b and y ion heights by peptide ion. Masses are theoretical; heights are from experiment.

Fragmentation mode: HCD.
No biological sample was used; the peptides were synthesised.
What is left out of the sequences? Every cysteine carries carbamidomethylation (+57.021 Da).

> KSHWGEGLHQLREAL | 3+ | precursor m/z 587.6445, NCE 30
132.102|30 <y1>, 203.139|5 <y2>, 216.134|15 <b2>, 353.193|15 <b3>, 433.746|76 <y7++>, 448.225|9 <b8++>
488.283|19 <y4>, 490.288|4 <y8++>, 516.754|26 <b9++>, 518.799|27 <y9++>, 539.273|18 <b4>, 580.783|18 <b10++>
583.320|7 <y10++>, 601.367|43 <y5>, 611.831|47 <y11++>, 704.870|80 <y12++>, 725.337|8 <b6>, 729.425|86 <y6>
773.400|59 <y13++>, 782.358|8 <b7>, 816.916|100 <y14++>, 866.484|30 <y7>, 895.442|26 <b8>, 1032.501|5 <b9>
1036.590|7 <y9>, 1222.654|9 <y11>

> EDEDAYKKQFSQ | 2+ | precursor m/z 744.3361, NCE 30
147.076|100 <y1>, 234.108|48 <y2>, 245.077|32 <b2>, 374.119|5 <b3>, 381.177|10 <y3>, 489.146|14 <b4>
500.267|14 <y8++>, 509.235|6 <y4>, 557.780|18 <y9++>, 560.183|15 <b5>, 622.301|26 <y10++>, 637.330|31 <y5>
671.302|16 <b11++>, 679.815|19 <y11++>, 723.247|6 <b6>, 765.425|33 <y6>, 928.489|25 <y7>, 979.437|6 <b8>
999.526|17 <y8>, 1107.495|10 <b9>, 1254.564|11 <b10>, 1341.596|10 <b11>

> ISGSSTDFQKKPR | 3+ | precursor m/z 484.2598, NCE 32
175.119|5 <y1>, 201.123|11 <b2>, 258.145|2 <b3>, 272.172|20 <y2>, 400.267|12 <y3>, 402.248|6 <y6++>
432.209|2 <b5>, 459.761|3 <y7++>, 510.285|10 <y8++>, 528.362|9 <y4>, 553.801|15 <y9++>, 597.317|17 <y10++>
625.828|58 <y11++>, 656.420|9 <y5>, 669.344|100 <y12++>, 803.489|10 <y6>, 918.516|9 <y7>, 1019.563|4 <y8>
1106.595|3 <y9>

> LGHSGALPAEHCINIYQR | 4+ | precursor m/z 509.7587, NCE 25
175.119|2 <y1>, 233.624|3 <y3++>, 290.166|2 <y4++>, 303.178|9 <y2>, 308.172|2 <b3>, 318.677|5 <b7++>
367.203|2 <b8++>, 395.204|1 <b4>, 466.241|30 <y3>, 467.243|7 <b10++>, 467.563|44 <y11+++>, 505.258|7 <y12+++>
523.262|49 <b6>, 524.265|13 <b15+++>, 552.274|4 <y8++>, 579.325|9 <y4>, 615.788|4 <b12++>, 616.796|4 <y9++>
636.346|28 <b7>, 652.314|13 <y10++>, 672.330|7 <b13++>, 693.368|10 <y5>, 700.841|100 <y11++>, 729.351|17 <b14++>
785.893|5 <b15++>, 806.452|2 <y6>, 966.483|3 <y7>, 1103.542|1 <y8>

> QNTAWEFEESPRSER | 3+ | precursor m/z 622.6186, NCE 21
175.119|2 <y1>, 243.109|10 <b2>, 344.156|5 <b3>, 366.193|6 <y6++>, 415.194|3 <b4>, 430.715|5 <y7++>
495.236|11 <y8++>, 568.770|33 <y9++>, 633.291|83 <y10++>, 726.331|100 <y11++>, 761.850|29 <y12++>, 812.374|30 <y13++>
869.395|5 <y14++>

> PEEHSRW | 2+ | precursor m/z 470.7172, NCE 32
205.097|10 <y1>, 227.103|41 <b2>, 293.148|14 <y4++>, 356.145|15 <b3>, 357.670|6 <y5++>, 361.198|6 <y2>
368.672|11 <b6++>, 422.191|8 <y6++>, 448.230|34 <y3>, 493.204|2 <b4>, 585.289|55 <y4>, 714.332|88 <y5>
843.374|100 <y6>

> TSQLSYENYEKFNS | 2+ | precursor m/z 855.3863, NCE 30
106.050|4 <y1>, 189.087|24 <b2>, 220.093|26 <y2>, 317.146|100 <b3>, 367.161|15 <y3>, 430.230|52 <b4>
495.256|76 <y4>, 517.262|25 <b5>, 624.299|39 <y5>, 680.325|6 <b6>, 787.362|22 <y6>, 901.405|31 <y7>
1030.448|35 <y8>, 1086.474|11 <b9>, 1193.511|50 <y9>, 1215.516|8 <b10>, 1280.543|90 <y10>, 1393.627|33 <y11>

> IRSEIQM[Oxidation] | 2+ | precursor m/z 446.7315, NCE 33
166.053|50 <y1>, 243.637|2 <b4++>, 270.192|5 <b2>, 294.112|3 <y2>, 357.224|3 <b3>, 486.267|100 <b4>
599.351|56 <b5>, 727.410|38 <b6>, 779.372|2 <y6>

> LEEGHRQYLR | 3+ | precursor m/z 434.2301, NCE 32
175.119|16 <y1>, 243.134|8 <b2>, 288.203|2 <y2>, 368.217|3 <y5++>, 436.746|5 <y6++>, 451.266|3 <y3>
465.257|36 <y7++>, 529.778|83 <y8++>, 579.325|6 <y4>, 594.299|100 <y9++>, 1013.480|3 <b8>

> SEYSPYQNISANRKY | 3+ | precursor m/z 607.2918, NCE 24
217.082|43 <b2>, 380.145|9 <b3>, 467.177|5 <b4>, 547.291|2 <y9++>, 628.823|4 <y10++>, 651.357|2 <y5>
677.349|83 <y11++>, 720.865|61 <y12++>, 738.389|8 <y6>, 802.397|100 <y13++>, 866.918|1 <y14++>, 965.516|2 <y8>
1093.575|1 <y9>

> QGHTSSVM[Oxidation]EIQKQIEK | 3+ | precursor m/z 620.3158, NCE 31
147.113|100 <y1>, 186.087|6 <b2>, 276.155|38 <y2>, 323.146|12 <b3>, 389.239|12 <y3>, 422.685|12 <b8++>
443.771|9 <y7++>, 487.206|15 <b9++>, 517.298|26 <y4>, 581.810|15 <y9++>, 645.393|53 <y5>, 671.825|9 <b12++>
674.861|15 <y11++>, 697.326|29 <b7>, 718.377|38 <y12++>, 735.854|15 <b13++>, 768.901|76 <y13++>, 773.452|68 <y6>
837.430|26 <y14++>, 886.536|24 <y7>, 973.404|9 <b9>, 1015.578|12 <y8>

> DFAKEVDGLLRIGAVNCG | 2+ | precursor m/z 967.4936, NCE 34
236.070|27 <y2>, 263.103|69 <b2>, 334.140|27 <b3>, 350.113|23 <y3>, 449.181|3 <y4>, 462.235|11 <b4>
520.218|2 <y5>, 577.240|4 <y6>, 591.277|52 <b5>, 622.824|4 <y12++>, 690.346|25 <b6>, 743.407|6 <b14++>
792.941|7 <b15++>, 800.927|19 <y15++>, 805.373|16 <b7>, 836.446|11 <y16++>, 846.425|29 <y8>, 849.962|8 <b16++>
909.980|5 <y17++>, 929.978|2 <b17++>, 959.509|27 <y9>, 975.478|4 <b9>, 1072.593|10 <y10>, 1088.562|2 <b10>
1129.615|100 <y11>, 1244.642|75 <y12>, 1343.710|49 <y13>, 1472.753|27 <y14>